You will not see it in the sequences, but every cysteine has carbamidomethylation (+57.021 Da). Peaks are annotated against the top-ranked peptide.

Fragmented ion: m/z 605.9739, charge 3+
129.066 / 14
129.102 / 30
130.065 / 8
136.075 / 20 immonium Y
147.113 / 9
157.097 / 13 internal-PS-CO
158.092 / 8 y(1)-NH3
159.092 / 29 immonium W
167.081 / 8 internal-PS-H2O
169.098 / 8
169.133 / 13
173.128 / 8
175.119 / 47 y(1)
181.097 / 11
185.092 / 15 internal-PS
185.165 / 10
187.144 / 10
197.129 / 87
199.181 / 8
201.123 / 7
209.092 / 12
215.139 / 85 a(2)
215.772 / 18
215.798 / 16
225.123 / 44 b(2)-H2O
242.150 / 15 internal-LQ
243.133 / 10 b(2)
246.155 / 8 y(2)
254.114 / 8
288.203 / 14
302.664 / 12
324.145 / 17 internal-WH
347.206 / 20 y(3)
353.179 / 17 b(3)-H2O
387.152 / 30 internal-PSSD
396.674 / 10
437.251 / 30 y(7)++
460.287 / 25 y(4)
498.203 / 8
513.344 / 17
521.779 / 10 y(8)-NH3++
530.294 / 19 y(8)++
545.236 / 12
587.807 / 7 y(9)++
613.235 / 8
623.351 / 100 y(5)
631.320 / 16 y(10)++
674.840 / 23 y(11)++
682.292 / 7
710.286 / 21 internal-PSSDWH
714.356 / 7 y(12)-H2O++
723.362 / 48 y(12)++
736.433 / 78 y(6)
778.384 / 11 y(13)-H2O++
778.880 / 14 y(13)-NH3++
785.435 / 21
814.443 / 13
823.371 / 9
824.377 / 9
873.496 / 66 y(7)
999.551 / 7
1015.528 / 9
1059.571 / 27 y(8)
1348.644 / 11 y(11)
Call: ELQPSSDWHIYLTAR
Confidence: secure, 99%
Other candidates: none close
Chemical formula: C82H122N22O25
Error: +2.6 ppm
Share of listed intensity explained: 68%
Bonds covered: 13 of 14
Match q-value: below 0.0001
Protein's organism: Echinococcus multilocularis

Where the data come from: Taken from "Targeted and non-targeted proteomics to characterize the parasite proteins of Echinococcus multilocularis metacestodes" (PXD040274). Sample: Echinococcus multilocularis. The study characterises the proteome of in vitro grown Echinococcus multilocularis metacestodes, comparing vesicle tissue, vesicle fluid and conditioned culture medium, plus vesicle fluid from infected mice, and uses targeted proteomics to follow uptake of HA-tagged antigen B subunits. The sample: material: metacestode vesicle tissue; method: nanoLC C18, Q Exactive, data-dependent label-free. Protein cleavage by trypsin. Acquired with HCD fragmentation.